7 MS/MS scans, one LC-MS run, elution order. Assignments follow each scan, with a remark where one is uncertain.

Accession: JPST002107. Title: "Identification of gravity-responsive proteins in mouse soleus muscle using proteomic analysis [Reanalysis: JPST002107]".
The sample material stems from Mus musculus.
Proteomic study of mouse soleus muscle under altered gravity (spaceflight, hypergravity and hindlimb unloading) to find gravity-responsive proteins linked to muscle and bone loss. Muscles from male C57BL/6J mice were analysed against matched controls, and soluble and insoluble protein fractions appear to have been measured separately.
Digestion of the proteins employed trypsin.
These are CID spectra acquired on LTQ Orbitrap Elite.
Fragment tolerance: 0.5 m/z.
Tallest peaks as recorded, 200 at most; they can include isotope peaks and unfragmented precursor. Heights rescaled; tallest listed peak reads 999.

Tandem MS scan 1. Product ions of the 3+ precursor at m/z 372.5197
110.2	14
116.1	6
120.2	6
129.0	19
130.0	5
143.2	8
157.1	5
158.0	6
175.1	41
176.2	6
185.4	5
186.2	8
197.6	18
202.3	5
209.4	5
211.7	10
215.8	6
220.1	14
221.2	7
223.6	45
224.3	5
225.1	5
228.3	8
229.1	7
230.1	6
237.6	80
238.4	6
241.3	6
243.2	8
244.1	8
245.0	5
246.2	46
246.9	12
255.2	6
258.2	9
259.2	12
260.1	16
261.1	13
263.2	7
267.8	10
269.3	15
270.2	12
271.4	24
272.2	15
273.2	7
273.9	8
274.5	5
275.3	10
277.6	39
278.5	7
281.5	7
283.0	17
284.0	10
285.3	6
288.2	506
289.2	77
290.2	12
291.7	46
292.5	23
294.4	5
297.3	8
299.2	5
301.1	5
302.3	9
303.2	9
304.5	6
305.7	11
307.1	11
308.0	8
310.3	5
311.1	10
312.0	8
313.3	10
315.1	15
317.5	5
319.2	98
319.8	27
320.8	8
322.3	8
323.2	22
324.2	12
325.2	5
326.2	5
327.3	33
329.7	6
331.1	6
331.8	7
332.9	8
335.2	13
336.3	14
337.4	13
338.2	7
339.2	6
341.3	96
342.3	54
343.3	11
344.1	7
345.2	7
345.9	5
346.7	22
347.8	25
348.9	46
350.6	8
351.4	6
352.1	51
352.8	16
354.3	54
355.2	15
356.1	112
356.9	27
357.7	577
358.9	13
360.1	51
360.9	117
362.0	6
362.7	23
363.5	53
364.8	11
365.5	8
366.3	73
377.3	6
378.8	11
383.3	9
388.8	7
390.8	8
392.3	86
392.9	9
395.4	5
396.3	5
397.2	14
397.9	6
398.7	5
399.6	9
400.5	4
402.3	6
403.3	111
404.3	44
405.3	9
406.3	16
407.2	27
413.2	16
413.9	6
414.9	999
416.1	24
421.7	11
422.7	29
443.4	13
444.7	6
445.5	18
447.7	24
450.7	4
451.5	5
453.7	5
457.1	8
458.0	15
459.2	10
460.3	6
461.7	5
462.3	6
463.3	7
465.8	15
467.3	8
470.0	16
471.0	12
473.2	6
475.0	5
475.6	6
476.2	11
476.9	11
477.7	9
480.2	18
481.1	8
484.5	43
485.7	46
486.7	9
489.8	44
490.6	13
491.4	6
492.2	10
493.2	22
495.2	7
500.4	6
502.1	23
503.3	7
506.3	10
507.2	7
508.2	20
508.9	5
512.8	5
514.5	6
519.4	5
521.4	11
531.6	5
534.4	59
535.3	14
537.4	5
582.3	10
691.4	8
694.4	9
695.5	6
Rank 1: HK[Carbamidomethyl]VC[Carbamidomethyl]MDLR 55%; else [Carbamidomethyl]-HKVC[Carbamidomethyl]MDLR 10%; else H[Carbamidomethyl]KVC[Carbamidomethyl]MDLR 10%
The fragments leave the site open.
Peak assignments (first sequence): 175.1 (y1) | 288.2 (y2) | 291.7 (b4++) | 323.2 (b2) | 347.8 (y5++) | 403.3 (y3) | 414.9 (b6++) | 489.8 (y7++) | 534.4 (y4) | 535.3 (y4 isotope)

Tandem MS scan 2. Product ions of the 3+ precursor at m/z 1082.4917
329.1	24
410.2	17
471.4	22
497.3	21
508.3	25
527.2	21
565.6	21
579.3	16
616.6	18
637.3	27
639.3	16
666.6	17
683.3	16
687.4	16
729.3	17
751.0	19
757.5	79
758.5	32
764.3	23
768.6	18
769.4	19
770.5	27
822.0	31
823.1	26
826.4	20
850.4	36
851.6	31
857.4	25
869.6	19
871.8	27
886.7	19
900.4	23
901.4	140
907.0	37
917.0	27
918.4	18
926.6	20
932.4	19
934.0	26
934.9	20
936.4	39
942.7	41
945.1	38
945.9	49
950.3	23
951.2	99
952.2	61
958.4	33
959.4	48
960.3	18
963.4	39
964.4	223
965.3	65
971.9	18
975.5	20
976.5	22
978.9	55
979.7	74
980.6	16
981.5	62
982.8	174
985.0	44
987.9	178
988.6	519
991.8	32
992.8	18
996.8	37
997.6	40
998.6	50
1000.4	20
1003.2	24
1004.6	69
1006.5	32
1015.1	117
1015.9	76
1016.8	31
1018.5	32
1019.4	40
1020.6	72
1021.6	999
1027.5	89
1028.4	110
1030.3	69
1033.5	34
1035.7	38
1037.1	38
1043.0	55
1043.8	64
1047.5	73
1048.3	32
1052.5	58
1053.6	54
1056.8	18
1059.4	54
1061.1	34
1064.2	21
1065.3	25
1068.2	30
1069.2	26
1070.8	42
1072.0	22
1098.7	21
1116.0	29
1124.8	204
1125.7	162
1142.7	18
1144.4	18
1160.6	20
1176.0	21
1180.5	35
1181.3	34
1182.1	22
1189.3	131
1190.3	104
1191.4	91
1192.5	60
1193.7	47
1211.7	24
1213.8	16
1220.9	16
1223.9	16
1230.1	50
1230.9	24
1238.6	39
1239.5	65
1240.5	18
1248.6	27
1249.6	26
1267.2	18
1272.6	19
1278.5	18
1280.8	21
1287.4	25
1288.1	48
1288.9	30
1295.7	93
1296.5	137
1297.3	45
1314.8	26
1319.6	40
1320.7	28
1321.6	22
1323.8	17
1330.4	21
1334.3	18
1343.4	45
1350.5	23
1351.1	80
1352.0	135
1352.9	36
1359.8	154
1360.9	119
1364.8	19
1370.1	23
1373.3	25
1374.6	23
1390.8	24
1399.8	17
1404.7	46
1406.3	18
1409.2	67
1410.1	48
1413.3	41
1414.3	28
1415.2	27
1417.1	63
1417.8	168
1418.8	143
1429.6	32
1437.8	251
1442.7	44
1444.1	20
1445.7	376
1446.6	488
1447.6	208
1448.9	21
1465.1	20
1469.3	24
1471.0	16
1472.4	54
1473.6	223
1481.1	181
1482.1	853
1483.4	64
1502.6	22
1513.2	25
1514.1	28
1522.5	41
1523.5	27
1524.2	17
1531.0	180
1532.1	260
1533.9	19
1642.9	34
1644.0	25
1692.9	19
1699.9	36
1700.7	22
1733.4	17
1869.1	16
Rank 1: not identified

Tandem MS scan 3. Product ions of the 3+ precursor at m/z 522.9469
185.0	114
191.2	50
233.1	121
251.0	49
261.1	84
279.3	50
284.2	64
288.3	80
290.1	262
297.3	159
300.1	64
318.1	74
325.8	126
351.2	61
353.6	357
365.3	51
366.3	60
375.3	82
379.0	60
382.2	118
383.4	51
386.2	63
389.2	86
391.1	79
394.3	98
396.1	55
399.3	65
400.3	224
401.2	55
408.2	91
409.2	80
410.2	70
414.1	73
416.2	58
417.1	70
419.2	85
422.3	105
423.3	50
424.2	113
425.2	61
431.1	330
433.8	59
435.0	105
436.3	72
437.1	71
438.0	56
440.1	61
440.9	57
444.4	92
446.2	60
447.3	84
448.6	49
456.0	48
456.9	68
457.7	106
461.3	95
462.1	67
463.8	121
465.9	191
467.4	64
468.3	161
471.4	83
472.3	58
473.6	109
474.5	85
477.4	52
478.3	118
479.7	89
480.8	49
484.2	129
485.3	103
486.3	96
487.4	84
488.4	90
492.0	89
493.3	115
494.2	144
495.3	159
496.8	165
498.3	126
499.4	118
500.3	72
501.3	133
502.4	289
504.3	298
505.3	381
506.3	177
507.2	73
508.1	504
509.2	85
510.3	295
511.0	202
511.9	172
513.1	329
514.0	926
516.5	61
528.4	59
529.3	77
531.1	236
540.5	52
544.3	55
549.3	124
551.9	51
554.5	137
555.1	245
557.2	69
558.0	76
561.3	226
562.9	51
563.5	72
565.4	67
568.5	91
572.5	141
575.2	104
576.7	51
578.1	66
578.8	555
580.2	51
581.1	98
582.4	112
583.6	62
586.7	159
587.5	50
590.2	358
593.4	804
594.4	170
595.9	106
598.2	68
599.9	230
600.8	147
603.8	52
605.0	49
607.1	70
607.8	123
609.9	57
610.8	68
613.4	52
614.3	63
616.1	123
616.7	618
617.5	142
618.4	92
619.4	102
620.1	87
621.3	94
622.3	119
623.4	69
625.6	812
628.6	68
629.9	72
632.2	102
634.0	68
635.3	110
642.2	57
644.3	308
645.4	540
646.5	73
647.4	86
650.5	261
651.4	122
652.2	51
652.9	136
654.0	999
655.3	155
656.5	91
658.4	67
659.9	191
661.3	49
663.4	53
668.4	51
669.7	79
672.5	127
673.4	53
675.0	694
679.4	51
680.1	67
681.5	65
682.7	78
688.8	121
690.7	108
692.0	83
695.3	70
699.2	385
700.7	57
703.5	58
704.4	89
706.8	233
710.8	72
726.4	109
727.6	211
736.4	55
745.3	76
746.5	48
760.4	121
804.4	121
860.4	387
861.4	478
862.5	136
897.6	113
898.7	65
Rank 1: [Carbamidomethyl]-LFQADNDLPVHLK 50%; else LFQAD[Carbamidomethyl]NDLPVHLK 20%
The fragments leave the site open.
Peak assignments (first sequence): 353.6 (y6++) | 431.1 (b7++) | 446.2 (b3) | 468.3 (y8++) | 561.3 (y10++) | 593.4 (y5) | 594.4 (y5 isotope) | 625.6 (y11++) | 632.2 (b5) | 699.2 (y12++) | 861.4 (b7) | 862.5 (b7 isotope)

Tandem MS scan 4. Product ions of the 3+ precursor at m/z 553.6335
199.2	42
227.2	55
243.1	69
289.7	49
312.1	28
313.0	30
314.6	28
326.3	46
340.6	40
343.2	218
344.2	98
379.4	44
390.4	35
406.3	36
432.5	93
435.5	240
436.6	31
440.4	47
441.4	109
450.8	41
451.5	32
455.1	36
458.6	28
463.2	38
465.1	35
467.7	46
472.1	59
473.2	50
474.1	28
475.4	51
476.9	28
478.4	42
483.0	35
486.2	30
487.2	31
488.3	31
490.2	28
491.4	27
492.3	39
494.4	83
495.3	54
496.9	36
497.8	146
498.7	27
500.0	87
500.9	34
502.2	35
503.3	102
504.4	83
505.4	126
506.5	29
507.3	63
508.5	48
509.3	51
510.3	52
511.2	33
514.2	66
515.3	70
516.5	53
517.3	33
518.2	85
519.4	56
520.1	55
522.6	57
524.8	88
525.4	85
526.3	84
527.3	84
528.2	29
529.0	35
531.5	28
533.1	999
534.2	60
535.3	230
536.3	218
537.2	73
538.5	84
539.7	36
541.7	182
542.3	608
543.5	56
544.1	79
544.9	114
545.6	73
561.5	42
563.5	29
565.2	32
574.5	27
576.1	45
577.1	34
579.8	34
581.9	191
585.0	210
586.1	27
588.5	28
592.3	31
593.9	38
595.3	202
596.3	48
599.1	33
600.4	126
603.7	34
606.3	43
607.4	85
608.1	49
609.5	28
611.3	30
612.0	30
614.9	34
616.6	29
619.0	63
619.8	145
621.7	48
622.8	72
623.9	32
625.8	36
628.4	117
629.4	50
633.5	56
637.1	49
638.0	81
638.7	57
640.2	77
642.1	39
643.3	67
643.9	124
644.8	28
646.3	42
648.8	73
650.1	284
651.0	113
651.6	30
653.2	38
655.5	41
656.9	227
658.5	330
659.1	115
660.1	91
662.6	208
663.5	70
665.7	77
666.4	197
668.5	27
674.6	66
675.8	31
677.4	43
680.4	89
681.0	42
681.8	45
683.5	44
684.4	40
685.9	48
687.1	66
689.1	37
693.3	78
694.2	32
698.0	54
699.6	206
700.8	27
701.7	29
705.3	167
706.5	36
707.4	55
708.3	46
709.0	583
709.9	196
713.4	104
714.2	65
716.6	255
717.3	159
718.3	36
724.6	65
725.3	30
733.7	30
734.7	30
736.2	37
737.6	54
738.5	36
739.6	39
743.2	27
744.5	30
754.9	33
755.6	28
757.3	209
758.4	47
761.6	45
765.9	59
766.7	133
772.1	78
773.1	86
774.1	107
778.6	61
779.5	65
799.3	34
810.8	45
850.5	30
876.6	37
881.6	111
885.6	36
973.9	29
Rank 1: [Carbamidomethyl]-ANTFVAELKGLDPAR 80%
Peak assignments: 243.1 (b2) | 343.2 (y3) | 435.5 (y8++) | 500.0 (y9++) | 535.3 (y10++) | 544.9 (b10++) | 585.0 (y11++) | 628.4 (y6) | 629.4 (y6 isotope) | 658.5 (y12++) | 709.0 (y13++)

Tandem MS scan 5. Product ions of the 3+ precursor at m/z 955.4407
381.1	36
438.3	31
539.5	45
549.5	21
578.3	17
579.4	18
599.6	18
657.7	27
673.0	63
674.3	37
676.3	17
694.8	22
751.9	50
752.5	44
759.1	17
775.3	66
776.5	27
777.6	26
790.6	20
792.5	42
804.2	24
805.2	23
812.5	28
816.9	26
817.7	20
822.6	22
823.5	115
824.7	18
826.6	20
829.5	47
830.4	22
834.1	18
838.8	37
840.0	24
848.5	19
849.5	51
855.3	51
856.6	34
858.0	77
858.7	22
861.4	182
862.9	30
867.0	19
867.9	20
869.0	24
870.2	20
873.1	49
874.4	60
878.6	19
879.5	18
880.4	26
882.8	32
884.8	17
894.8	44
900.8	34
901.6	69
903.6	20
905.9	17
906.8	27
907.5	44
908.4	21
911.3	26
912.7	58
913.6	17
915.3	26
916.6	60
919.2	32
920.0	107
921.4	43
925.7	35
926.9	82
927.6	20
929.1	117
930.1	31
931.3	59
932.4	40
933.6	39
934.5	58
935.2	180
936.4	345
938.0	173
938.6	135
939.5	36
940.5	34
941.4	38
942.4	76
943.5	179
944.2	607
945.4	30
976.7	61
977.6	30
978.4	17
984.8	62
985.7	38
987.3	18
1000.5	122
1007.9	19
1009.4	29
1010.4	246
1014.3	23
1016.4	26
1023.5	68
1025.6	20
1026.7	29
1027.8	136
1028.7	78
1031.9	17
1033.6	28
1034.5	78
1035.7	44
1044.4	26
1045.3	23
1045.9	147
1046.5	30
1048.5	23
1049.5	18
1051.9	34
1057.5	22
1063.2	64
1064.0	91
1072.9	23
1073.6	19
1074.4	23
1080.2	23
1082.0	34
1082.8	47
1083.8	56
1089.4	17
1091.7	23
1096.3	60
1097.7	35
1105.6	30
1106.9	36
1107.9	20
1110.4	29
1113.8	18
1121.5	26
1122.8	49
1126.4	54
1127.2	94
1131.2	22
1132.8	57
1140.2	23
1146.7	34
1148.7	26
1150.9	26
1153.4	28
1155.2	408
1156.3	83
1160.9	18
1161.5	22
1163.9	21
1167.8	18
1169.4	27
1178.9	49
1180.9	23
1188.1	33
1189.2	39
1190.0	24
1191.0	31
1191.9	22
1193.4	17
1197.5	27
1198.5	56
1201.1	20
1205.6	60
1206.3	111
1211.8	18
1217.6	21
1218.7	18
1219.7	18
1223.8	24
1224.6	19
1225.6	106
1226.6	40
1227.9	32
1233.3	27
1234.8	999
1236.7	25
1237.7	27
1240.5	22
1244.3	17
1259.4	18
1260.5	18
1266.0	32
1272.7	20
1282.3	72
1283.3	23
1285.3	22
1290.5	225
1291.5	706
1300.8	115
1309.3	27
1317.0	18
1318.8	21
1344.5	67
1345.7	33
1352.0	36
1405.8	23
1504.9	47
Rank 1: [Carbamidomethyl]-QVIGTGSFFPKGEDFYC[Carbamidomethyl]VTC[Carbamidomethyl]HETK 50%
Peak assignments: 674.3 (y5) | 775.3 (y6) | 823.5 (y13++) | 874.4 (y7) | 926.9 (y15-H2O++) | 936.4 (y15++) | 1000.5 (y16-H2O++) | 1034.5 (y8) | 1045.9 (b18++) | 1155.2 (y19++) | 1197.5 (y9) | 1290.5 (y22++) | 1344.5 (y10) | 1345.7 (y10 isotope)

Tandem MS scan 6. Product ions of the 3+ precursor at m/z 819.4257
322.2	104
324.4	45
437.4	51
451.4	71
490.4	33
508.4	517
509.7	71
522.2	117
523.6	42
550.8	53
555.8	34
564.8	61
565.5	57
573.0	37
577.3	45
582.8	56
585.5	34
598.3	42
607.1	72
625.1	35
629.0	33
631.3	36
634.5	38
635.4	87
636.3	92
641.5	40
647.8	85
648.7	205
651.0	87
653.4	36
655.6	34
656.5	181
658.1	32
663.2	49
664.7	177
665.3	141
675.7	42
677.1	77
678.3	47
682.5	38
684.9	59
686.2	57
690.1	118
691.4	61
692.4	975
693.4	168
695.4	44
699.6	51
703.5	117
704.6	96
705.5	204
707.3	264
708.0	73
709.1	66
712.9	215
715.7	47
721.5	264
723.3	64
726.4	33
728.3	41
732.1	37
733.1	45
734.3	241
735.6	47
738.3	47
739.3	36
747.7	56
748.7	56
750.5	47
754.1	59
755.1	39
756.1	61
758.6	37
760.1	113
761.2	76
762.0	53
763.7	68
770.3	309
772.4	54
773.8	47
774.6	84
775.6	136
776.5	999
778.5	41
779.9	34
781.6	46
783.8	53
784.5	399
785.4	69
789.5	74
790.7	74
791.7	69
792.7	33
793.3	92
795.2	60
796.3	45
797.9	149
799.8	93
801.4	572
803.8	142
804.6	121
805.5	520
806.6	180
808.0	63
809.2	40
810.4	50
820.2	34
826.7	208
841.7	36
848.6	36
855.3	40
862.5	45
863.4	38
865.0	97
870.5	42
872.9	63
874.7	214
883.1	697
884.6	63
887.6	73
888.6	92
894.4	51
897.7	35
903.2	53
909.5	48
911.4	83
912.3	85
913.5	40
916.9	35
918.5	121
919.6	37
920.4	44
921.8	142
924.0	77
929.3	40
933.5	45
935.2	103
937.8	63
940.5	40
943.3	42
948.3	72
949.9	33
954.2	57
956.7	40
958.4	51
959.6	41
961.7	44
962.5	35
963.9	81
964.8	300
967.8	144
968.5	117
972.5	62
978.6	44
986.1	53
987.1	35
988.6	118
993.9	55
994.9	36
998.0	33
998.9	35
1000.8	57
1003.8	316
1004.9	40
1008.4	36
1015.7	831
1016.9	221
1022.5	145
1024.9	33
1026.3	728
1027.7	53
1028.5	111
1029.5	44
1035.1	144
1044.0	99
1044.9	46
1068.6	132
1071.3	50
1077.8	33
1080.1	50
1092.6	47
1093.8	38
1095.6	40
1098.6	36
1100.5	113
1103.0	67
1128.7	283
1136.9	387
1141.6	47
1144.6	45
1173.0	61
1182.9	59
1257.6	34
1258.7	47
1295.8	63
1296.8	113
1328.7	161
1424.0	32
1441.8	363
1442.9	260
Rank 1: IANDNSLNH[Carbamidomethyl]EYLPILGLAEFR 50%; else IANDNSLNHE[Carbamidomethyl]YLPILGLAEFR 20%
The fragments leave the site open.
Peak assignments (first sequence): 322.2 (y2) | 508.4 (y9++) | 522.2 (y4) | 635.4 (y5) | 664.7 (b11++) | 692.4 (y6) | 693.4 (y6 isotope) | 721.5 (b12++) | 770.3 (b13++) | 805.5 (y7) | 806.6 (y7 isotope) | 826.7 (b14++) | 865.0 (y14++) | 883.1 (b15++) | 911.4 (b16++) | 918.5 (y8) | 919.6 (y8 isotope) | 921.8 (y15++) | 964.8 (y16++) | 1003.8 (b18++) | 1015.7 (y9) | 1128.7 (y10) | 1136.9 (y19++) | 1328.7 (b11) | 1441.8 (b12) | 1442.9 (b12 isotope)

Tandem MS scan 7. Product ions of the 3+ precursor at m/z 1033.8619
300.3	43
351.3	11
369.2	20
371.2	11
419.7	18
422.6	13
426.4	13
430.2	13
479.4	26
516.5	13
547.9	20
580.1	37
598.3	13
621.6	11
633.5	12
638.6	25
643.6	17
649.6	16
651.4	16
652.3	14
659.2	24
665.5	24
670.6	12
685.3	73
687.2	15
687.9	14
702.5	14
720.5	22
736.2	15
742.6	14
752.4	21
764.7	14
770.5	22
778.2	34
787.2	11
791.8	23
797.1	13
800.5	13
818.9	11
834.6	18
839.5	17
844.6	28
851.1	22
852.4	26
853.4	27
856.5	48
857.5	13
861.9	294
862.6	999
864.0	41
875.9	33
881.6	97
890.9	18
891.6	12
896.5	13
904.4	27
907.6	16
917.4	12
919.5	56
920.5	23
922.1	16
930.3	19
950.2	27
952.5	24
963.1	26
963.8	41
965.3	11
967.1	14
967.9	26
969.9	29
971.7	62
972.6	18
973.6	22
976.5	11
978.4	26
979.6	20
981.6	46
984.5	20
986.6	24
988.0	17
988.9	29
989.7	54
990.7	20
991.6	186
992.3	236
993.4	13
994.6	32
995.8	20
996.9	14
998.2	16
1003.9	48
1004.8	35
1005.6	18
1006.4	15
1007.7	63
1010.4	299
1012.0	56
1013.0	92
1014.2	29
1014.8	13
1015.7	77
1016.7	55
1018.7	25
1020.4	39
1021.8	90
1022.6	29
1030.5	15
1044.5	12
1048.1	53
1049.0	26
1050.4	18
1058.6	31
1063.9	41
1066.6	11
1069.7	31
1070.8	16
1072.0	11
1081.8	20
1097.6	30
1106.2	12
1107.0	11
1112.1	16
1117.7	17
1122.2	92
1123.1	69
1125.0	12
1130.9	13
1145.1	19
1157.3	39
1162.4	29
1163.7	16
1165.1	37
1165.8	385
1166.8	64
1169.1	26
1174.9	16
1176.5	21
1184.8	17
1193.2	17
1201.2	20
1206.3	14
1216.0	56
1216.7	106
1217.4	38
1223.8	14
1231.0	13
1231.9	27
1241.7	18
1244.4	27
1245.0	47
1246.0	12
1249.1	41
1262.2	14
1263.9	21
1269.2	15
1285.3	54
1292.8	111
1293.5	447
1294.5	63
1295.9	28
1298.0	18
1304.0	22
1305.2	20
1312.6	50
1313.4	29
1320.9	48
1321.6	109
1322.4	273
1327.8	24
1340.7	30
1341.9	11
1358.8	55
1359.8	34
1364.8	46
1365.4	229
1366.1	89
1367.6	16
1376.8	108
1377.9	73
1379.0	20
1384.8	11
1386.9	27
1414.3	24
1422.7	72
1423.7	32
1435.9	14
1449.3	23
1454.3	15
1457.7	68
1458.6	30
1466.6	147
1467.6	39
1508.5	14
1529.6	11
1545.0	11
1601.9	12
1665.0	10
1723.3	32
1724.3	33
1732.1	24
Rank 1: APSDSGPGTSFLGSDPAWASN[Deamidated]LFVPLPVRR 60%; else APSDSGPGTSFLGSDPAWASNLFVPLPVRR isolated at M+1 20%
Peak assignments (first sequence): 770.5 (b9) | 862.6 (y15++ or y24+++) | 881.6 (y25+++) | 992.3 (y18++) | 1010.4 (y29+++) | 1122.2 (y20++) | 1165.8 (y21++) | 1293.5 (y24++) | 1321.6 (y25++) | 1365.4 (y26++) | 1422.7 (y27++) | 1466.6 (y28++)